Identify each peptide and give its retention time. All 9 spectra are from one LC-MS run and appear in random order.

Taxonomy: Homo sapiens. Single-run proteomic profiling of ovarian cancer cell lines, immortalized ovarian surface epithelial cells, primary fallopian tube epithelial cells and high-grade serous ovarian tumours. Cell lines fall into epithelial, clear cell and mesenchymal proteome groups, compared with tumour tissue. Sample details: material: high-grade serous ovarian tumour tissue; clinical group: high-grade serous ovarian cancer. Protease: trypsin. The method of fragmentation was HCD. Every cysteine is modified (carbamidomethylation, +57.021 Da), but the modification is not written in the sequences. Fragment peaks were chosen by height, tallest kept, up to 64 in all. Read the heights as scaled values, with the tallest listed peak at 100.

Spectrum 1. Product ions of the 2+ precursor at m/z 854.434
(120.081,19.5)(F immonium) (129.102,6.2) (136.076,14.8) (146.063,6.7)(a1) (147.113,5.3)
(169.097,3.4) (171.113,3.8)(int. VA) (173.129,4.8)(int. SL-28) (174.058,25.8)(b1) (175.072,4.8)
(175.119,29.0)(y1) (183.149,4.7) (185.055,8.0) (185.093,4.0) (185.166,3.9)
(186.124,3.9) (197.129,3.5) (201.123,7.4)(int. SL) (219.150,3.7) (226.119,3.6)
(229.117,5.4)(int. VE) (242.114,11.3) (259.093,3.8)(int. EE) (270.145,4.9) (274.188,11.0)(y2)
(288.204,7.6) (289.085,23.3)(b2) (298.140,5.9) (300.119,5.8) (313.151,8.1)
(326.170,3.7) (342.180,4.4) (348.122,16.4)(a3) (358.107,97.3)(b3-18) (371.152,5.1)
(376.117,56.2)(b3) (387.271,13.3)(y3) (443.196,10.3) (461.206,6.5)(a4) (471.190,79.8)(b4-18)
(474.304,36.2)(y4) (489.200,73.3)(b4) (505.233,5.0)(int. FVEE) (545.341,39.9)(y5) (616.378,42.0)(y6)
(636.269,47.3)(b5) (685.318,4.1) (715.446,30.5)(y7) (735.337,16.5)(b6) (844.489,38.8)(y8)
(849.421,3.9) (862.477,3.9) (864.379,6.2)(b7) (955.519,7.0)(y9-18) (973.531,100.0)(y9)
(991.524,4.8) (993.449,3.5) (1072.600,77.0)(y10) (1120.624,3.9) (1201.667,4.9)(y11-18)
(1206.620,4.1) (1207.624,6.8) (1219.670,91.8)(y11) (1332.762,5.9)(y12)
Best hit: [Acetyl]-MDSLFVEEVAASLVR
Confidence: 99%
RT: 252.6 min

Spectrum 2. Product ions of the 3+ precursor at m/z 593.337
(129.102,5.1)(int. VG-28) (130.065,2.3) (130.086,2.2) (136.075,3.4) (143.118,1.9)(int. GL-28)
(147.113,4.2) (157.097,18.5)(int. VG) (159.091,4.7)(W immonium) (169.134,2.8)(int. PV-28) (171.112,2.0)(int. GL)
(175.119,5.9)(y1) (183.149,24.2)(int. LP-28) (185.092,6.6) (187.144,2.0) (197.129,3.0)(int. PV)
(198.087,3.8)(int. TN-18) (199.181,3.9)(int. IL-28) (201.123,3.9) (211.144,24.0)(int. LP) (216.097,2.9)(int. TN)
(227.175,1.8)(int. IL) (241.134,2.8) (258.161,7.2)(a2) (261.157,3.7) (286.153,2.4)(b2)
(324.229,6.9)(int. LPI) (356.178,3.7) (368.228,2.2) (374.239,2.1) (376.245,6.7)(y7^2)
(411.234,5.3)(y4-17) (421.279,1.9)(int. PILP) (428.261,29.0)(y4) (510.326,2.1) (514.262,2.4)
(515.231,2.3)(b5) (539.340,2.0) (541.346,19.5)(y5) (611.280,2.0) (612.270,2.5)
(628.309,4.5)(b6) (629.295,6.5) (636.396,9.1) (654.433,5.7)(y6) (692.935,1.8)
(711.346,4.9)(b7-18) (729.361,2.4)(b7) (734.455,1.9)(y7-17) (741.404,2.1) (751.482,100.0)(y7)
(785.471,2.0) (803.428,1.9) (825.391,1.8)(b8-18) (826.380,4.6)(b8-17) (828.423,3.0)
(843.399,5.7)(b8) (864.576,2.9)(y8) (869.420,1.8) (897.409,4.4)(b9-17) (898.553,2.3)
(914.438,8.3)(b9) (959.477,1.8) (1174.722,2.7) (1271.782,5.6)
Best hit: WVDGGLTNALPILPVGR
Confidence: 99%
RT: 228.8 min

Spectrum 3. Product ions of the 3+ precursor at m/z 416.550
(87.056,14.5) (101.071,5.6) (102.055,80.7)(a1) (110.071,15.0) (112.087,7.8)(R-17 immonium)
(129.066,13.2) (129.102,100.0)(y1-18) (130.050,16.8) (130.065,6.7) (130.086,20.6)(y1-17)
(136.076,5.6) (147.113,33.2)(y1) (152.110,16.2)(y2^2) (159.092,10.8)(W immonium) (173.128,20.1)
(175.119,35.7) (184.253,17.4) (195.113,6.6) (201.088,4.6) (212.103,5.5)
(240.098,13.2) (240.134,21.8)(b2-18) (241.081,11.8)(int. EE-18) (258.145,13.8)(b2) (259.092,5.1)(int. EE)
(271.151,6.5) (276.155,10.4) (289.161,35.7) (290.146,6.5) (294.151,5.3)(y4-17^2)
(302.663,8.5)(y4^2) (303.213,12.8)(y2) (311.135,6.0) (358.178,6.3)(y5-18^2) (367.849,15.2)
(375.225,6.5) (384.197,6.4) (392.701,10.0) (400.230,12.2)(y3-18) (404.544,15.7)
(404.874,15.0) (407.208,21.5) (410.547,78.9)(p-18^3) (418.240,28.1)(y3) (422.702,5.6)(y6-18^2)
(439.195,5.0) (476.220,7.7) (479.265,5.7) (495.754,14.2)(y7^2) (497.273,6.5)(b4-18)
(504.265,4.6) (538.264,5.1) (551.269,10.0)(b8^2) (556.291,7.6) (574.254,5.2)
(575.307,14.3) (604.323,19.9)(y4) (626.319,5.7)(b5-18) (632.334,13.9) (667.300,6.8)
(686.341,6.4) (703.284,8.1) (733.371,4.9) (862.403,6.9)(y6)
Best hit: EKKEEWDRK
Confidence: 99%
RT: 16.3 min

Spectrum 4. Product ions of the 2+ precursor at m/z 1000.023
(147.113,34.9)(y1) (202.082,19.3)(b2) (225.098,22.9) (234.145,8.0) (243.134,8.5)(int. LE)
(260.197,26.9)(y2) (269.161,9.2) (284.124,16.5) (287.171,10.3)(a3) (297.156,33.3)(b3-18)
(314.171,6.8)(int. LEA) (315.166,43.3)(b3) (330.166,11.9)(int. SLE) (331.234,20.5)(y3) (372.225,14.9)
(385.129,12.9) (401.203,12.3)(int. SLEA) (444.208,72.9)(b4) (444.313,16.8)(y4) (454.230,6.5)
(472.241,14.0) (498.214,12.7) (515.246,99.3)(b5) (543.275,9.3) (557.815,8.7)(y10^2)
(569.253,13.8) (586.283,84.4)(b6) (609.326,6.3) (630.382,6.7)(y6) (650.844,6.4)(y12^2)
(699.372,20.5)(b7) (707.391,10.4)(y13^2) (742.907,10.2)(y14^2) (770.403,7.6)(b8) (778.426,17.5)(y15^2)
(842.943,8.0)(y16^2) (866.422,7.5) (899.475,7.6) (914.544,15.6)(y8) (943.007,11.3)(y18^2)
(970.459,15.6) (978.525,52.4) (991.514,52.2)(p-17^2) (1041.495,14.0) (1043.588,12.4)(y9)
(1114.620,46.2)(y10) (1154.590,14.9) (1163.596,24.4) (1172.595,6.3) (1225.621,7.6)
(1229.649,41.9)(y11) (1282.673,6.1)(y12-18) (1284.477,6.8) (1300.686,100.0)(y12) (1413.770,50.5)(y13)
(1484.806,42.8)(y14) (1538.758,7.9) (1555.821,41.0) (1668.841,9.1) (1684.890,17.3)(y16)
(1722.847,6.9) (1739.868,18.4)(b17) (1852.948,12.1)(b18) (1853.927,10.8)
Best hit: [Carbamyl]-ASLEAAIADAEQRGELAIK
Confidence: 99%
RT: 224.1 min

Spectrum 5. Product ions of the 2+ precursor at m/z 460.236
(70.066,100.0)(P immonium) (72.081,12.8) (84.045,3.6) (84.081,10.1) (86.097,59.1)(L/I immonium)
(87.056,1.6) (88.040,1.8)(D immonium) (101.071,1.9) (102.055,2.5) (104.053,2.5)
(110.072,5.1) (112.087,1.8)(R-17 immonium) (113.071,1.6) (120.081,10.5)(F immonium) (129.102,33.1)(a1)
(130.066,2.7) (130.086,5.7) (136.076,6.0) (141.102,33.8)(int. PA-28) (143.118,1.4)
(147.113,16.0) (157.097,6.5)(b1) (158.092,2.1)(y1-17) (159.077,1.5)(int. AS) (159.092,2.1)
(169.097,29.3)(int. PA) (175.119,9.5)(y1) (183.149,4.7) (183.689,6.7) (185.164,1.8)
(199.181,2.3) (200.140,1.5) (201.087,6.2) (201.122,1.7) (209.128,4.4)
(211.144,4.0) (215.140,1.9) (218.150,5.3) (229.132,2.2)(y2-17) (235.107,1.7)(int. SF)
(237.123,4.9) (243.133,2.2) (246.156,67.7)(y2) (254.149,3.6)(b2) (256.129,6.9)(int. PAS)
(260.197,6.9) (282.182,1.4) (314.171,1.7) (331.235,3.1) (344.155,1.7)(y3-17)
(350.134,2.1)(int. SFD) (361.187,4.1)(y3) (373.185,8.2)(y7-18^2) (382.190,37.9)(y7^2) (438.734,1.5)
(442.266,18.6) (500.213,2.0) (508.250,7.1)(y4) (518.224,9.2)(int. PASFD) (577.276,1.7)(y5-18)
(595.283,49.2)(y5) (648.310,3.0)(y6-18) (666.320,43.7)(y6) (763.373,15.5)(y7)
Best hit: [Carbamyl]-LPASFDAR
Confidence: 99%
RT: 150.3 min

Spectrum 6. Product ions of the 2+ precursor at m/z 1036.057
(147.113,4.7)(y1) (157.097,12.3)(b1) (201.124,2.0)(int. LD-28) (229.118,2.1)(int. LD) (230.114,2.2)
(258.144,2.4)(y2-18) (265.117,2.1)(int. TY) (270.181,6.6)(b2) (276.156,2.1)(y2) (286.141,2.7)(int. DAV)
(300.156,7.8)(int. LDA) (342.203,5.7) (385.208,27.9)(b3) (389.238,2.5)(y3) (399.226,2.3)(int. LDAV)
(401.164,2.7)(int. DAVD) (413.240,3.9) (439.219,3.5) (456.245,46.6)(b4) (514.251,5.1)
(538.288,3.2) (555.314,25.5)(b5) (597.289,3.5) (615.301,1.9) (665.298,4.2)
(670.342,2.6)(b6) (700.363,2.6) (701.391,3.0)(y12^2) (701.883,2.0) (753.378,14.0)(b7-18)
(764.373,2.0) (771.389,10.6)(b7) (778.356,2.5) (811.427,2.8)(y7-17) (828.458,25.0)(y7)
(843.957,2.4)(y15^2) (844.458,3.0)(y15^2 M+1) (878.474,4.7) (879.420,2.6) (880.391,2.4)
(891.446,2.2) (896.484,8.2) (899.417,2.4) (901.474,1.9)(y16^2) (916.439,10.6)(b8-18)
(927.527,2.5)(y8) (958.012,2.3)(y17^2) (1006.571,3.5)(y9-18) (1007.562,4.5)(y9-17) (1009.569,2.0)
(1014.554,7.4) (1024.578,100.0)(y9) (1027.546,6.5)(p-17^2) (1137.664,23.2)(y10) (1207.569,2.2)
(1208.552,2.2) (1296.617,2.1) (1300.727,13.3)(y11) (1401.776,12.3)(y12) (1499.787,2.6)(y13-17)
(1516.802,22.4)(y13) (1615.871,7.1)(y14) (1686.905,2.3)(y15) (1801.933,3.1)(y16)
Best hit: [Carbamyl]-LLDAVDTYIPVPARDLEK
Confidence: 99%
RT: 242.6 min

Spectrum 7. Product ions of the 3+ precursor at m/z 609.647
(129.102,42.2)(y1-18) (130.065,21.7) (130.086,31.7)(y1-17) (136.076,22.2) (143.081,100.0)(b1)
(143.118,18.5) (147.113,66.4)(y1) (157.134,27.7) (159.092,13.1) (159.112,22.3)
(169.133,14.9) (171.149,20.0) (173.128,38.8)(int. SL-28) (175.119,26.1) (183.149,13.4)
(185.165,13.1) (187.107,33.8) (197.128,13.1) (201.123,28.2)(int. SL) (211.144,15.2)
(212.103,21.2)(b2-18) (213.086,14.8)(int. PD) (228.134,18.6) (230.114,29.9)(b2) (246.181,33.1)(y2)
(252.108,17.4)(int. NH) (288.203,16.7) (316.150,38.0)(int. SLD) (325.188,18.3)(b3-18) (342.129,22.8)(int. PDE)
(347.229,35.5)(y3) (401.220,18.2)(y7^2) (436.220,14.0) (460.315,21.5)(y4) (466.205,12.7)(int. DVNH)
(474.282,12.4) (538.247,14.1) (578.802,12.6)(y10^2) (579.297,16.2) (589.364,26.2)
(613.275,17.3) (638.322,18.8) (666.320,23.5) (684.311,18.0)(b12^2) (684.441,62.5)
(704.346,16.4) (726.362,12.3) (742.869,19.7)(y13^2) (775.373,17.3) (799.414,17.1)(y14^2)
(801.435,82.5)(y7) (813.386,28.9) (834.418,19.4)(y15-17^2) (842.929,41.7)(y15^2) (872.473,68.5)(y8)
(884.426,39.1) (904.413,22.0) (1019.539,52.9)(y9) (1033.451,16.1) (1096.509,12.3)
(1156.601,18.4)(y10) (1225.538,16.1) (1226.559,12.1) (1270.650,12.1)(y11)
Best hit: [Carbamyl]-VSLDVNHFAPDELTVK
Confidence: 99%
RT: 205.0 min

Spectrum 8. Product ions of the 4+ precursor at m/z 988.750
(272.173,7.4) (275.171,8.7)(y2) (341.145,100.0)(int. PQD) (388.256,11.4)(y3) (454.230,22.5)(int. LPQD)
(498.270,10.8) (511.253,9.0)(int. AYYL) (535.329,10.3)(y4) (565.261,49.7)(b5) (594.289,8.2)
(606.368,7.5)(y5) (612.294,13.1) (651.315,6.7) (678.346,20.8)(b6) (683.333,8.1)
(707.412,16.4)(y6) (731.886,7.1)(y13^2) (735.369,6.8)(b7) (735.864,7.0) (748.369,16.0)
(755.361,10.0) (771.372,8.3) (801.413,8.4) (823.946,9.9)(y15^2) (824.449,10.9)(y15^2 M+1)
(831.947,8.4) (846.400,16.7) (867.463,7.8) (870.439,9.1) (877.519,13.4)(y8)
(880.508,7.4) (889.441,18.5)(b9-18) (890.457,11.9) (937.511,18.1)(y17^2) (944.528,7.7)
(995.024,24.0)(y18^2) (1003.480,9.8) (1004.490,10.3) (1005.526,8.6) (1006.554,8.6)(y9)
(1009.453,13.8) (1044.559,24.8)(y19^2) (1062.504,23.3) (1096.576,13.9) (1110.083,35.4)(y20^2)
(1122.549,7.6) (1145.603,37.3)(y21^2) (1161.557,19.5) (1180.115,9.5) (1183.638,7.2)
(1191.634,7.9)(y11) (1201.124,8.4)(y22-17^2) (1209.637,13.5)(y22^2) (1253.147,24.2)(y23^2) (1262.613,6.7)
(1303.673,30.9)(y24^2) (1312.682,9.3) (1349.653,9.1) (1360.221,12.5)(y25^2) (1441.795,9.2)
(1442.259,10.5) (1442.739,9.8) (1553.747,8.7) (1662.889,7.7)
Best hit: [Gln->pyro-Glu]-QLPQDLGTAYYLTSQAMVDNLALRDGQEGITAFLQK
Confidence: 99%
RT: 247.5 min

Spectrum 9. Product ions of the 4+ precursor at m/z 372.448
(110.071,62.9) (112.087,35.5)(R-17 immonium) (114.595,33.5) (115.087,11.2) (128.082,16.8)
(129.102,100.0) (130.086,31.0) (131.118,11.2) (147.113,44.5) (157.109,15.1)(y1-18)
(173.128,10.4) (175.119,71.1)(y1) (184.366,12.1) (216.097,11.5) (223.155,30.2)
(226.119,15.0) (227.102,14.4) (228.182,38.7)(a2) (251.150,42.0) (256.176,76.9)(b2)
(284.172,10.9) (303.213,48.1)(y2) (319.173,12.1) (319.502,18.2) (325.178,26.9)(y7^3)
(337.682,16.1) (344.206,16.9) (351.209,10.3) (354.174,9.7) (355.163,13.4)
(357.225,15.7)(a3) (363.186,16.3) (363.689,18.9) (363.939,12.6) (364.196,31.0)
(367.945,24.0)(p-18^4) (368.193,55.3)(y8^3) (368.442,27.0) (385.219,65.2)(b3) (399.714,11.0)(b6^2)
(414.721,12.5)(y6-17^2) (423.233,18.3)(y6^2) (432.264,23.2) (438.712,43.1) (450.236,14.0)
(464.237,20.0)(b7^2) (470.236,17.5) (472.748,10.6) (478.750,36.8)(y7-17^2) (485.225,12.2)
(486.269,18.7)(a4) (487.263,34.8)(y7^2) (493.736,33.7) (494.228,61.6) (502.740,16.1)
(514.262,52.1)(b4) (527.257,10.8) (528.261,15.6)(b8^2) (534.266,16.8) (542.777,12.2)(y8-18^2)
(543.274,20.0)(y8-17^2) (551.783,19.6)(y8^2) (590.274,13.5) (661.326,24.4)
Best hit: RVEEQREQEKR
Confidence: 99%
RT: 13.1 min